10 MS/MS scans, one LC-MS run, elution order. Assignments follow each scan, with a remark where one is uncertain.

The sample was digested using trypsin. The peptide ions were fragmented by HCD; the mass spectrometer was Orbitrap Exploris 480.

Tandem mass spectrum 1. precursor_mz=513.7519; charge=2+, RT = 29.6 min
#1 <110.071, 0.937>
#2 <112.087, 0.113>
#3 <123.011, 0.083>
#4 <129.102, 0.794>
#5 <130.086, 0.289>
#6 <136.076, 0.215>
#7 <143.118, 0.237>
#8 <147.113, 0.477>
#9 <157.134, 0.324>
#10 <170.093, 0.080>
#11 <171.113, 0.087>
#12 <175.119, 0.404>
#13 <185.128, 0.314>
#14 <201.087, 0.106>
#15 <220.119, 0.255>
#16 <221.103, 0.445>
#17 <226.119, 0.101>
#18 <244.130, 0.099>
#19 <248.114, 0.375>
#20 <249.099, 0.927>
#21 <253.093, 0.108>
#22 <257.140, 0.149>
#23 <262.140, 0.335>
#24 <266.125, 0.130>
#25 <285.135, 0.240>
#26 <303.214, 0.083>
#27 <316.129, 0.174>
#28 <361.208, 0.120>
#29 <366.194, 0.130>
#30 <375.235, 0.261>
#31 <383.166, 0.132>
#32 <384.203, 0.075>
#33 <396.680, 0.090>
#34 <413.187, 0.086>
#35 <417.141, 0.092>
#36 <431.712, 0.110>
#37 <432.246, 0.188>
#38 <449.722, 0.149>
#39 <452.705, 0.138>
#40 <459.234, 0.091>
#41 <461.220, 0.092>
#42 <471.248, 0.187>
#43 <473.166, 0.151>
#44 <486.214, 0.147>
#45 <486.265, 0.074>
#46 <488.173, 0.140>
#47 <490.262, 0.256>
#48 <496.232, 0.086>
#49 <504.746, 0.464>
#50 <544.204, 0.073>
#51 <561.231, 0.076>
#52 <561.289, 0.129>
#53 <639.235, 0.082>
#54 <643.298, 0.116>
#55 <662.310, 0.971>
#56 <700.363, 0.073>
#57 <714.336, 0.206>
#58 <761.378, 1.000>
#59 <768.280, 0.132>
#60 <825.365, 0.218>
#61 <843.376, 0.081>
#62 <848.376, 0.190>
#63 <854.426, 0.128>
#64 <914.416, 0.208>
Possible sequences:
- QHVGDDTVR (99%)
Error: +0.2 ppm; Backbone bonds with an ion: 6 of 8; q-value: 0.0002; Measured neutral mass: 1025.489 Da
Matched peaks:
175.119 → y1
375.235 → y3
490.262 → y4
662.310 → y6
761.378 → y7
449.722 → y8²⁺
266.125 → b2
248.114 → b2-H2O
249.099 → b2-NH3
504.746 → parent-H2O²⁺
110.071 → H immonium
112.087 → R-NH3 immonium

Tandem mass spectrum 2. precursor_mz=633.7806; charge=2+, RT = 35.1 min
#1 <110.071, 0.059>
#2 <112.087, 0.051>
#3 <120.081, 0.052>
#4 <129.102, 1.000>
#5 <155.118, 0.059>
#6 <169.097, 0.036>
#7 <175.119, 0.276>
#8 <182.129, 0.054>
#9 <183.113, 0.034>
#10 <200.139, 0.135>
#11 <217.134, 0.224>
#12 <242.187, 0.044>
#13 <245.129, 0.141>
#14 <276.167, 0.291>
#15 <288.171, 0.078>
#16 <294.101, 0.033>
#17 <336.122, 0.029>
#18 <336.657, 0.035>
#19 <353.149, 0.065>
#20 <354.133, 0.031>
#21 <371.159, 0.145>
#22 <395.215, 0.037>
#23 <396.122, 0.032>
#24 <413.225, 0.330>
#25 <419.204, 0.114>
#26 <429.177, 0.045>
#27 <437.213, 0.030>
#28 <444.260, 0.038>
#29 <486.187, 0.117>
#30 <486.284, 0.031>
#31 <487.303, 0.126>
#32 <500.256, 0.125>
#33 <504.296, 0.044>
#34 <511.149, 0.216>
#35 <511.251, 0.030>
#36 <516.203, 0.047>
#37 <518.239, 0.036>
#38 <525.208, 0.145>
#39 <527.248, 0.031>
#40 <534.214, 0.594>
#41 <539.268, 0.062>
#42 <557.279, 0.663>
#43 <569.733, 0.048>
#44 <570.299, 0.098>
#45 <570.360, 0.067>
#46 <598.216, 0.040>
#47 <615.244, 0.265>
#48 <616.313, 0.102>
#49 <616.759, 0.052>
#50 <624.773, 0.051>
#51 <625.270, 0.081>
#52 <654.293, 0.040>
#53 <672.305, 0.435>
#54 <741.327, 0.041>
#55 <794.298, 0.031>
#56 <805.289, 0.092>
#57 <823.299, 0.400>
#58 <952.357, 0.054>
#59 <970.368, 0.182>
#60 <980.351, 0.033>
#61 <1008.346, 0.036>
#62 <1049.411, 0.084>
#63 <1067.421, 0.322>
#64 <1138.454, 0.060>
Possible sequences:
- KAPFC[Trioxidation]DGSHTR (90%)
Error: +0.6 ppm; Backbone bonds with an ion: 10 of 10; Measured neutral mass: 1265.547 Da
Matched peaks:
175.119 → y1
276.167 → y2
413.225 → y3
500.256 → y4
557.279 → y5
672.305 → y6
336.657 → y6²⁺
823.299 → y7
970.368 → y8
1067.421 → y9
534.214 → y9²⁺
1138.454 → y10
569.733 → y10²⁺
200.139 → b2
444.260 → b4
395.215 → y3-H2O
539.268 → y5-H2O
654.293 → y6-H2O
805.289 → y7-H2O
952.357 → y8-H2O
1049.411 → y9-H2O
525.208 → y9-H2O²⁺
182.129 → b2-H2O
183.113 → b2-NH3
624.773 → parent-H2O²⁺
625.270 → parent-NH3²⁺
169.097 → internal AP
217.134 → internal PF-CO
245.129 → internal PF
396.122 → internal PFC[Trioxidation]
511.149 → internal PFC[Trioxidation]D
110.071 → H immonium
112.087 → R-NH3 immonium
120.081 → F immonium

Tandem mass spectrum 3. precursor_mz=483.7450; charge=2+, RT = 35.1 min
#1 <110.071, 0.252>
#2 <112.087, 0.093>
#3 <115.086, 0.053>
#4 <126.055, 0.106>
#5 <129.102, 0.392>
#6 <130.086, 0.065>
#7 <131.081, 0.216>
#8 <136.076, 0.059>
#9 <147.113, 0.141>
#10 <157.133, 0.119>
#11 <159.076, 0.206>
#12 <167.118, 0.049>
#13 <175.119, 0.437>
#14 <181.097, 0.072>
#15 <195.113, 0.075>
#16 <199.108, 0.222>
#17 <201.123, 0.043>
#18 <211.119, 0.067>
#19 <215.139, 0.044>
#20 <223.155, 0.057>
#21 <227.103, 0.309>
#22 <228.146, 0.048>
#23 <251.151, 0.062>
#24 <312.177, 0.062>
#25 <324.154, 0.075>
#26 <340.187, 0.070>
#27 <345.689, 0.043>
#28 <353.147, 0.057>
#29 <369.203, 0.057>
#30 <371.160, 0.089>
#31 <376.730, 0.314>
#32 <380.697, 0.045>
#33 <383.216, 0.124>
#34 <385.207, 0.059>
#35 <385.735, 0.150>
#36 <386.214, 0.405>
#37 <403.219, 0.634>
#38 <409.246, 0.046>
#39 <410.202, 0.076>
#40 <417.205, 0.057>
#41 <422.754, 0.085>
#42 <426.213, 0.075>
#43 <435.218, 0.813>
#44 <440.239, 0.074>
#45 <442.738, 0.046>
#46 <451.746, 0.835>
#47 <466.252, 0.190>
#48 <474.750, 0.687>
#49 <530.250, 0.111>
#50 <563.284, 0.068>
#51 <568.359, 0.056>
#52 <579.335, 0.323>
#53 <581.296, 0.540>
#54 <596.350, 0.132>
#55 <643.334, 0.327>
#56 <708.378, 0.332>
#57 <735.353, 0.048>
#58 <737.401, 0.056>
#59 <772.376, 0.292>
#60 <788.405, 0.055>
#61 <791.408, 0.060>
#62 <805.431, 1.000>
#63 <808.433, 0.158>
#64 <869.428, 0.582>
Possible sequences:
- PPELM[Oxidation]AHR (99%)
Error: +0.2 ppm; Backbone bonds with an ion: 7 of 7; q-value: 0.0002; Measured neutral mass: 965.475 Da
Matched peaks:
175.119 → y1
312.177 → y2
383.216 → y3
530.250 → y4
643.334 → y5
772.376 → y6
869.428 → y7
435.218 → y7²⁺
195.113 → b2
324.154 → b3
466.252 → y4-CH4SO
579.335 → y5-CH4SO
708.378 → y6-CH4SO
805.431 → y7-CH4SO
403.219 → y7-CH4SO²⁺
426.213 → y7-H2O²⁺
167.118 → a2
451.746 → parent-CH4SO²⁺
340.187 → internal PEL
110.071 → H immonium
112.087 → R-NH3 immonium

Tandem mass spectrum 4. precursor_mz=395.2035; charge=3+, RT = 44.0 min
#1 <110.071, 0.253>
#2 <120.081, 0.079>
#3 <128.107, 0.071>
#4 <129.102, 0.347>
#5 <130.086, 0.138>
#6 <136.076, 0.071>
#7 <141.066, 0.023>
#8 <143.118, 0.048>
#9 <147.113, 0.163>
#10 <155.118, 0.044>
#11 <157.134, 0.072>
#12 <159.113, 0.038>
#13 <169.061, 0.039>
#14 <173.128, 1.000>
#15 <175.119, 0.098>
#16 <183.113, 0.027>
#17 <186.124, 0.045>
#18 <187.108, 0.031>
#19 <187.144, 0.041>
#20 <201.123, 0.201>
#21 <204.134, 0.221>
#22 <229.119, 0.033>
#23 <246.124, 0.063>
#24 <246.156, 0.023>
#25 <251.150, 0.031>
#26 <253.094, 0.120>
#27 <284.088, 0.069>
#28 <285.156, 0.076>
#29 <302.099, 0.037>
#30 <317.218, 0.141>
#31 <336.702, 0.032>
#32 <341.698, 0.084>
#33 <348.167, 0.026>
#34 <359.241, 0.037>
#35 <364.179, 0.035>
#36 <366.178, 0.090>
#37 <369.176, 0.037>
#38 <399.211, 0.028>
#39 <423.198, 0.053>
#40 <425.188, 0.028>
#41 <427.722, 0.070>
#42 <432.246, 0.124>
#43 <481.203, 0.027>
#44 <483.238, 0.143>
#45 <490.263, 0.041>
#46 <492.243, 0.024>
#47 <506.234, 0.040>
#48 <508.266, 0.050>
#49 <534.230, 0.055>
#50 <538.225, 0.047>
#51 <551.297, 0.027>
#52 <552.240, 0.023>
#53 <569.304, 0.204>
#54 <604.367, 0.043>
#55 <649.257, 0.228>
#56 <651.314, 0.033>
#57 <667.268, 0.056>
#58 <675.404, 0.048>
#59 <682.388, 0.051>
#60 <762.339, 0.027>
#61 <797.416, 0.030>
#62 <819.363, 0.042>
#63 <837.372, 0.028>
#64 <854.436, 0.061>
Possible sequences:
- TVEGDLHDIGK (70%)
- TVEGDIHDIGK (30%)
Mass alone cannot separate the I and L versions.
Measured neutral mass: 1182.589 Da
Matched peaks (best match):
147.113 → y1
204.134 → y2
317.218 → y3
159.113 → y3²⁺
432.246 → y4
569.304 → y5
285.156 → y5²⁺
682.388 → y6
341.698 → y6²⁺
797.416 → y7
399.211 → y7²⁺
854.436 → y8
427.722 → y8²⁺
492.243 → y9²⁺
201.123 → b2
129.102 → y1-H2O
130.086 → y1-NH3
186.124 → y2-H2O
187.108 → y2-NH3
551.297 → y5-H2O
483.238 → y9-H2O²⁺
183.113 → b2-H2O
369.176 → b4-H2O
425.188 → b8-H2O²⁺
173.128 → a2
229.119 → internal VE
251.150 → internal LH
253.094 → internal HD
284.088 → internal EGD-H2O
302.099 → internal EGD
366.178 → internal DLH
423.198 → internal GDLH
481.203 → internal DLHD
110.071 → H immonium

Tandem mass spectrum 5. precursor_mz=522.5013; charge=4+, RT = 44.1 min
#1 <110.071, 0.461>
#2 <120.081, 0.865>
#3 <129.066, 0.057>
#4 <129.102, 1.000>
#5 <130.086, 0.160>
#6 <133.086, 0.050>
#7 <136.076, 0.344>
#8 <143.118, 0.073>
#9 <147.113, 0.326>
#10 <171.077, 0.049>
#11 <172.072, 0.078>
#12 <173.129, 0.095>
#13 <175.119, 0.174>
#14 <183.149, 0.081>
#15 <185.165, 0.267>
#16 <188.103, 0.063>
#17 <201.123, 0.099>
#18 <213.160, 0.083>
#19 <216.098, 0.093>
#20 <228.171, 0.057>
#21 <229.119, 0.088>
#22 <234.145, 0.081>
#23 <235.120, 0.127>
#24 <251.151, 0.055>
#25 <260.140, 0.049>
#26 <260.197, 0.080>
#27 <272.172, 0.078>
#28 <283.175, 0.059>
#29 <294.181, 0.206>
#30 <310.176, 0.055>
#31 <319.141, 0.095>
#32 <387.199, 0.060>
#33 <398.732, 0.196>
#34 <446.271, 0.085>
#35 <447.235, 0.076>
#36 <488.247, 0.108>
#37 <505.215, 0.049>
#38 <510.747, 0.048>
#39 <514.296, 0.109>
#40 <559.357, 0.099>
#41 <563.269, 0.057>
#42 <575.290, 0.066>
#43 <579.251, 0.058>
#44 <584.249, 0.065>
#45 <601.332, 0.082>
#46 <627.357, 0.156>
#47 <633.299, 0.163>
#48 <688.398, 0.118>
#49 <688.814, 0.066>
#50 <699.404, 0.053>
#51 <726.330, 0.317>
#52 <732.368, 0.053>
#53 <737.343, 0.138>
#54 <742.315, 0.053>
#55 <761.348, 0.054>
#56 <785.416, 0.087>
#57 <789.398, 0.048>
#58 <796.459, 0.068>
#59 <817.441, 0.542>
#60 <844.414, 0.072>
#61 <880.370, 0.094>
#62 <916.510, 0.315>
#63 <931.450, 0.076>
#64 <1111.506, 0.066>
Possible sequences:
- IVNTADPHQSEYVADHYK (99%)
Error: +0.2 ppm; Backbone bonds with an ion: 9 of 17; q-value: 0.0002; Measured neutral mass: 2085.976 Da
Matched peaks:
147.113 → y1
310.176 → y2
447.235 → y3
633.299 → y5
732.368 → y6
1111.506 → y9
688.814 → y11²⁺
737.343 → y12²⁺
213.160 → b2
129.102 → y1-H2O
130.086 → y1-NH3
185.165 → a2
579.251 → internal PHQSE
742.315 → internal PHQSEY
110.071 → H immonium
136.076 → Y immonium

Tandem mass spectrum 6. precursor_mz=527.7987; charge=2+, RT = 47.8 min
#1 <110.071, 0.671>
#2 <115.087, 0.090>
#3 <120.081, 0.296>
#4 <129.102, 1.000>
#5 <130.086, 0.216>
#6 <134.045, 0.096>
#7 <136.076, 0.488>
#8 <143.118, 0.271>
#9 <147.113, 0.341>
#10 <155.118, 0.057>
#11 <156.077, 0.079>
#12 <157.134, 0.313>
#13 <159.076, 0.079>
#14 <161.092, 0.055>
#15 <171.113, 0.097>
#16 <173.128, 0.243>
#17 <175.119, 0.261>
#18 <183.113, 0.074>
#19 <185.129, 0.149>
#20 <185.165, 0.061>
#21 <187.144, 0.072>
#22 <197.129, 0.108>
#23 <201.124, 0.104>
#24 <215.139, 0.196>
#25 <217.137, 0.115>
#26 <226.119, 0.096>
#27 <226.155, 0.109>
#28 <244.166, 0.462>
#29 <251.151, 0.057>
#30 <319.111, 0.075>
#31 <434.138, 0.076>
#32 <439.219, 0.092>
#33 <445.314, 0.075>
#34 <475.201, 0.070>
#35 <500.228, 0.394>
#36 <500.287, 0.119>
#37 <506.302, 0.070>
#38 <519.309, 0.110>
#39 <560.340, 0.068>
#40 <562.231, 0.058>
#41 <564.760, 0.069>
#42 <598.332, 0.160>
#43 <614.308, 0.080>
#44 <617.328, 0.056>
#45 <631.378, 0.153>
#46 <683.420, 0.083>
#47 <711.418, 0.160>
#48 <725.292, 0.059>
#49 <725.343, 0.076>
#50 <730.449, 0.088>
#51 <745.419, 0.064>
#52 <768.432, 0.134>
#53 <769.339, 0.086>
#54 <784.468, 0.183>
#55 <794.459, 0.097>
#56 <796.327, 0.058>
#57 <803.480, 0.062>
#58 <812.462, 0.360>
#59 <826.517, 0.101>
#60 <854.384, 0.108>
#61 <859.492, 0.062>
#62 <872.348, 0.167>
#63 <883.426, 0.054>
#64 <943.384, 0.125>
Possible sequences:
- EITSLLHKN (40%)
Measured neutral mass: 1053.583 Da
Matched peaks:
711.418 → y6
812.462 → y7
794.459 → y7-H2O
215.139 → a2
110.071 → H immonium

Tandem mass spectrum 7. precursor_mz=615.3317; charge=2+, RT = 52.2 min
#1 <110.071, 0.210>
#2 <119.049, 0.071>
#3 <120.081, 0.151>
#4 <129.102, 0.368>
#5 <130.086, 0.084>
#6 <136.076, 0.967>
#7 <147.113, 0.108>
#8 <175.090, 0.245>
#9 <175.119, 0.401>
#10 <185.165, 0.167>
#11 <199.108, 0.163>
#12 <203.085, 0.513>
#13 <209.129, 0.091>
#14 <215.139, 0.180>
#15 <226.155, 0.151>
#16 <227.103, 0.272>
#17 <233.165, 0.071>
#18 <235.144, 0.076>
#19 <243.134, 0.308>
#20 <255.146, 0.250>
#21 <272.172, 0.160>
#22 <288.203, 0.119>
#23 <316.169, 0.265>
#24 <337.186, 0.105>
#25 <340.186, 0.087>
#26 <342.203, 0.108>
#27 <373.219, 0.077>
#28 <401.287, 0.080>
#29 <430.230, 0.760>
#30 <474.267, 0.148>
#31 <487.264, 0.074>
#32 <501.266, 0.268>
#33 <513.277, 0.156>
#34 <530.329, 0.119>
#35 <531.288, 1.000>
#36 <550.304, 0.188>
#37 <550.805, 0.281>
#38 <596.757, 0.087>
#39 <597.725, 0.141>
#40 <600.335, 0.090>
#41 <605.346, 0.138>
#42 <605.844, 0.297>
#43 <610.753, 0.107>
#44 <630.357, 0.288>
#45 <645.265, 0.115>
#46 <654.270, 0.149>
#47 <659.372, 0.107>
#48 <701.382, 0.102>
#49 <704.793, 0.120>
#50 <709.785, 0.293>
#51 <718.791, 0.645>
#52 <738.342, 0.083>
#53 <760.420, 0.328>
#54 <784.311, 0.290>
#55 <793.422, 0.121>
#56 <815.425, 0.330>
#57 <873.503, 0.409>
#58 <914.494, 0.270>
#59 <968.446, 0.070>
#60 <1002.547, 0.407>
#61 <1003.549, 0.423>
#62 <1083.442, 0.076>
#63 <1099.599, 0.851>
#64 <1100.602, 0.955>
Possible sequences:
- MAIVNTVAPGEK (99%)
Error: +0.2 ppm; Backbone bonds with an ion: 8 of 11; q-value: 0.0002; Measured neutral mass: 1228.649 Da
Matched peaks:
147.113 → y1
430.230 → y4
501.266 → y5
600.335 → y6
701.382 → y7
815.425 → y8
914.494 → y9
203.085 → b2
316.169 → b3
129.102 → y1-H2O
130.086 → y1-NH3
175.090 → a2

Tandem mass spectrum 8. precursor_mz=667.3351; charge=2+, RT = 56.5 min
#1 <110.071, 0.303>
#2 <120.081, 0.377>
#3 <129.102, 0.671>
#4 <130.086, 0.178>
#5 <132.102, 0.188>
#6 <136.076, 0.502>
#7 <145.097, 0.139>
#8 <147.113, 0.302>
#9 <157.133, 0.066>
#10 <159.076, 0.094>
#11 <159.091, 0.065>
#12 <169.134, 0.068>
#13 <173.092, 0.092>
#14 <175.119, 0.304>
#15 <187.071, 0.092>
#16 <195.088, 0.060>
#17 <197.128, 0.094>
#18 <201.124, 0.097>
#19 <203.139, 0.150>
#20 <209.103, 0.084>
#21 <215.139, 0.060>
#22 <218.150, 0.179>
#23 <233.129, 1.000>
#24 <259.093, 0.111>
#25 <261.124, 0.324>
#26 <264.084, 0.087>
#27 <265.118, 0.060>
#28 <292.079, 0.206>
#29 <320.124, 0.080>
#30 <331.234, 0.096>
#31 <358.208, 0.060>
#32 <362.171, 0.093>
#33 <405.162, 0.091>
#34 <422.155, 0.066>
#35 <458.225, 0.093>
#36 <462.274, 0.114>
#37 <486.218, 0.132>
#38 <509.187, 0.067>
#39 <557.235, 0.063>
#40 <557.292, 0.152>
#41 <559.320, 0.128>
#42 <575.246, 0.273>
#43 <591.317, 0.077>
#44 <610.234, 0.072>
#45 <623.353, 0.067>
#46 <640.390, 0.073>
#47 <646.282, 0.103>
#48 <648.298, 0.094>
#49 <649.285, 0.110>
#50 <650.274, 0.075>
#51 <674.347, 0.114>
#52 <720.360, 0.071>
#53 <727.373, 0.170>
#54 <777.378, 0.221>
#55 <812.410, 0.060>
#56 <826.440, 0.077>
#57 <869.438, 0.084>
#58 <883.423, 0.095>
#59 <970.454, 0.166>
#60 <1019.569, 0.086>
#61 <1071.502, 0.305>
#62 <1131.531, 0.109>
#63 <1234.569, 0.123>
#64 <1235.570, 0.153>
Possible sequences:
- VKEEAPGTGFDAL (80%)
Measured neutral mass: 1332.656 Da
Matched peaks:
132.102 → y1
203.139 → y2
777.378 → y8
557.292 → b5
812.410 → b8
869.438 → b9
1131.531 → b11
120.081 → F immonium

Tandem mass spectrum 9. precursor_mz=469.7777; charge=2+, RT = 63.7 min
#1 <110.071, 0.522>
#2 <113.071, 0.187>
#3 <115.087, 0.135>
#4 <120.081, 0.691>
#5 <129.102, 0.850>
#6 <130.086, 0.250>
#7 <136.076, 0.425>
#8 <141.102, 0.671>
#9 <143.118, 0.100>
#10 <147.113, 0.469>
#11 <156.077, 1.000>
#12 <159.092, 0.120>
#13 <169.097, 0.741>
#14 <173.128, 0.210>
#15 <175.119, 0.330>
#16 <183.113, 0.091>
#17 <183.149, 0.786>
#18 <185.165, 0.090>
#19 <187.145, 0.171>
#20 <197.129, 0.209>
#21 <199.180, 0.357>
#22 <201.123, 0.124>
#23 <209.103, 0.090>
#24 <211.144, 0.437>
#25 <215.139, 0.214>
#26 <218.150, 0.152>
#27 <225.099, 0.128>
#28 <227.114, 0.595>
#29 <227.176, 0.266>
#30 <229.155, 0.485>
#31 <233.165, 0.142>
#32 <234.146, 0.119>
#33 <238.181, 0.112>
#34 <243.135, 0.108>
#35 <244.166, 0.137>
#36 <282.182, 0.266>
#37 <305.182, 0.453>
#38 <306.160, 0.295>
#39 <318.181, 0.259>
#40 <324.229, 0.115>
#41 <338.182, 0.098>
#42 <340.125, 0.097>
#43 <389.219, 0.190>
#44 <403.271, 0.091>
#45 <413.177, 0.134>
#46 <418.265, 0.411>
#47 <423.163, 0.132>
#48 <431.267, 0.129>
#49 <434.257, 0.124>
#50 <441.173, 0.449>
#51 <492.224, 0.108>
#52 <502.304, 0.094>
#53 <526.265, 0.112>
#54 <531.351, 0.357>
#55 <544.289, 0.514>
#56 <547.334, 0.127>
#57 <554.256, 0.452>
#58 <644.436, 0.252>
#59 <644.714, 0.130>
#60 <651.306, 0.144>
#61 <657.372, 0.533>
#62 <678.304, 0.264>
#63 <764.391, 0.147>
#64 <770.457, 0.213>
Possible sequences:
- APIIGFIAH (99%)
Error: +2.5 ppm; Backbone bonds with an ion: 6 of 8; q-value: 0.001; Measured neutral mass: 937.541 Da
Matched peaks:
156.077 → y1
227.114 → y2
544.289 → y5
657.372 → y6
770.457 → y7
434.257 → y8²⁺
169.097 → b2
282.182 → b3
209.103 → y2-H2O
141.102 → a2
318.181 → internal IGF
324.229 → internal PII
389.219 → internal GFIA
431.267 → internal IIGF
110.071 → H immonium
120.081 → F immonium

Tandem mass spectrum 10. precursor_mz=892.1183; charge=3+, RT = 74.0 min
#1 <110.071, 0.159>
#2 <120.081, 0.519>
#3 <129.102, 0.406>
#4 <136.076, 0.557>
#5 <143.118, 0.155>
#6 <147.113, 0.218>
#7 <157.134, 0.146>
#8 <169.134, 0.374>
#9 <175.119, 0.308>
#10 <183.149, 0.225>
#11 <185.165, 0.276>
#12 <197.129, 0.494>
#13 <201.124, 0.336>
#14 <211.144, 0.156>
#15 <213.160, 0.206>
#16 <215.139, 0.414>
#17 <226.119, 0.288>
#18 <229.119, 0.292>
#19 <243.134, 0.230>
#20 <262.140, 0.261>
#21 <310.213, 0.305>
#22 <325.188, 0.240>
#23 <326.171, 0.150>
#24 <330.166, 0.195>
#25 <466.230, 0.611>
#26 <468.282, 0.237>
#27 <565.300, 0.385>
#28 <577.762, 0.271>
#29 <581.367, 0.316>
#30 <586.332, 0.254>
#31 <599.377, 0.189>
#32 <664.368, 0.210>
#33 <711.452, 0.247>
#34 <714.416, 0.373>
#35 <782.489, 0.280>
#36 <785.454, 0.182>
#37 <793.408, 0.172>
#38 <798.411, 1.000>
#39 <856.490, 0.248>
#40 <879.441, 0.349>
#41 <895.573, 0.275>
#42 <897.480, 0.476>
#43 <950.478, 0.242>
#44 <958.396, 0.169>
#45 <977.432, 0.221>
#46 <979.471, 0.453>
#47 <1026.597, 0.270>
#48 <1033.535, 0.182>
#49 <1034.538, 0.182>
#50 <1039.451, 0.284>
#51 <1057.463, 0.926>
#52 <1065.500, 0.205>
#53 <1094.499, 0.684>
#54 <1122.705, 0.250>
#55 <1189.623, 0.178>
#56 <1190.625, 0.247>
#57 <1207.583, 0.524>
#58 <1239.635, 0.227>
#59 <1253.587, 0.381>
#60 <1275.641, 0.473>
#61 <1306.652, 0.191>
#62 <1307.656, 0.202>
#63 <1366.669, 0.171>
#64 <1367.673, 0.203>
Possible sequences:
- ELMAMGHMGVPVLVIDGEEVVGFDK isolated at M+2 (90%)
Backbone bonds with an ion: 15 of 24; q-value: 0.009; Measured neutral mass: 2673.333 Da (M+2 peak)
Matched peaks:
147.113 → y1
262.140 → y2
466.230 → y4
565.300 → y5
664.368 → y6
793.408 → y7
979.471 → y9
1094.499 → y10
1207.583 → y11
1306.652 → y12
243.134 → b2
958.396 → b9
1057.463 → b10
577.762 → b11²⁺
1253.587 → b12
1366.669 → b13
129.102 → y1-H2O
1039.451 → b10-H2O
215.139 → a2
310.213 → internal PVL
110.071 → H immonium
120.081 → F immonium
1307.656 → y12 isotope
1367.673 → b13 isotope